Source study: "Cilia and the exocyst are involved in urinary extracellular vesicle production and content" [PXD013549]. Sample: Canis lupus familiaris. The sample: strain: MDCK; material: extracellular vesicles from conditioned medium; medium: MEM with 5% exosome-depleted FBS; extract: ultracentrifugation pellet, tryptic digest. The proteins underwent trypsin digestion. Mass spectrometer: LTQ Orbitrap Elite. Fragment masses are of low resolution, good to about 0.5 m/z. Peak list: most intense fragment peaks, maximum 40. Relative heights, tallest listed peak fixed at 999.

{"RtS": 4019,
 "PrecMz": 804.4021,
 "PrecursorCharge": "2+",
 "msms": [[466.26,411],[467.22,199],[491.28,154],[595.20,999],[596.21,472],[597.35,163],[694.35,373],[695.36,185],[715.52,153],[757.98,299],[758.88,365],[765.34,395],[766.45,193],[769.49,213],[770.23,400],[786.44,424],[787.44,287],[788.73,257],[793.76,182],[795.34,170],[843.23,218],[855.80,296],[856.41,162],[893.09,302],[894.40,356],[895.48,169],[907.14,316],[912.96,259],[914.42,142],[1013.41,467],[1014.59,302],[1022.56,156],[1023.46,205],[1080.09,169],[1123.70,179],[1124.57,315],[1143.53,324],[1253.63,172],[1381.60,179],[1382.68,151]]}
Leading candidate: ILEETQEAVEYQR
Assignment confidence: confident, 99%
Modified residues: none; Monoisotopic mass: 1606.7839 Da; Mass error: +3.6 ppm; Bond coverage: 7 of 12; Species: Canis lupus
Assignments: {"466.26": "y3", "595.20": "y4", "596.21": "y4 iso1", "694.35": "y5", "695.36": "y5 iso1", "765.34": "y6", "766.45": "y6 iso1", "795.34": "prec-18(2+)", "843.23": "b7", "894.40": "y7", "895.48": "y7 iso1", "914.42": "b8", "1013.41": "b9", "1014.59": "b9 iso1", "1022.56": "y8", "1124.57": "b10-18", "1381.60": "y11", "1382.68": "y11 iso1"}